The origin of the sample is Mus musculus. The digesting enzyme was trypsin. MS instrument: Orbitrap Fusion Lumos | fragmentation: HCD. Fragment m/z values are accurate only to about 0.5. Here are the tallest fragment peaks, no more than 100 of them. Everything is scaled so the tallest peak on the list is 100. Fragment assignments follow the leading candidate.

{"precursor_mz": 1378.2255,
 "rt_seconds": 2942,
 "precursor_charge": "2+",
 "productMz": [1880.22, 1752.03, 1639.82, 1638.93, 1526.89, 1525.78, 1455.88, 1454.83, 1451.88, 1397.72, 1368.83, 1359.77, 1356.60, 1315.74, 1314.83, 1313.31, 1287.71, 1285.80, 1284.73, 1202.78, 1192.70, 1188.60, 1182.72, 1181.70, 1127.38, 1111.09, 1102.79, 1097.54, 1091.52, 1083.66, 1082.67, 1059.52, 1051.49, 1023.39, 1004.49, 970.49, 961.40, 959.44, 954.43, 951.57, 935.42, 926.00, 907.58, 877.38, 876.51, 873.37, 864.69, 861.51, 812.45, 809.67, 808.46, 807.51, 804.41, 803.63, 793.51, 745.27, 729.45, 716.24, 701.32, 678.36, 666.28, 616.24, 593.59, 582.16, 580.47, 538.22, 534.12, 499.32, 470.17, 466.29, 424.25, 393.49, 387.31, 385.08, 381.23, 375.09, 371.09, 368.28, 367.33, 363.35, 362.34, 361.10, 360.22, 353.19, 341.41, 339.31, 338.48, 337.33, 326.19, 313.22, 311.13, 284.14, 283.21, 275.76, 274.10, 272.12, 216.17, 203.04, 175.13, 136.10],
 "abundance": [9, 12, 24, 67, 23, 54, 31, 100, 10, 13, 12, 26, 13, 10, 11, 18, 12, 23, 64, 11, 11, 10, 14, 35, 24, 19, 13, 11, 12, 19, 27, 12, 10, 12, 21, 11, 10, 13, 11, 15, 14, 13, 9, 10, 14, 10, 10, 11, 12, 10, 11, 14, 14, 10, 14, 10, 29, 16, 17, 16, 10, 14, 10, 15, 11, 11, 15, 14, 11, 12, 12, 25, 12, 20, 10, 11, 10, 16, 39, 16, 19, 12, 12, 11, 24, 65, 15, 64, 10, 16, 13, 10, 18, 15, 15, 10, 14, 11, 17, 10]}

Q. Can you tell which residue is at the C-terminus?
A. Arginine, i.e. R.

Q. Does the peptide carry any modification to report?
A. None.

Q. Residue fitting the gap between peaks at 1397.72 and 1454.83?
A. The difference is 57.11, which corresponds to glycine (G), residue mass 57.02.

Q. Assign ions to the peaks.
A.
175.13	y1 +R
274.10	y2 +V
538.22	y4 +YT
793.51	y7 +AAI
864.69	y8 +A
951.57	y9 +S
1082.67	y10 +M
1181.70	y11 +V
1284.73	y12 +C
1397.72	y13 +L
1454.83	y14 +G
1525.78	y15 +A
1638.93	y16 +L
1752.03	y17 +I
1880.22	y18 +Q
311.13	b2 +FY
424.25	b3 +I
729.45	b6 +TGF
876.51	b7 +F
1004.49	b8 +Q
283.21	a2
1202.78	a10
136.10	Y immonium
1083.66	y10 isotope
1182.72	y11 isotope
1285.80	y12 isotope
1455.88	y14 isotope
1526.89	y15 isotope
1639.82	y16 isotope

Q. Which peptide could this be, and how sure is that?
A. FYITGFFQILAGLCVMSAAAIYTVR (0.99)

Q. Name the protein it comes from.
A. Peripheral myelin protein 22 (Pmp22, P16646), residues 96 to 120.

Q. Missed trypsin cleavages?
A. No site was missed.

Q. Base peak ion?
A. The signal at m/z 1454.83 is annotated y14: the last 14 residues (GLCVMSAAAIYTVR), charge 1+.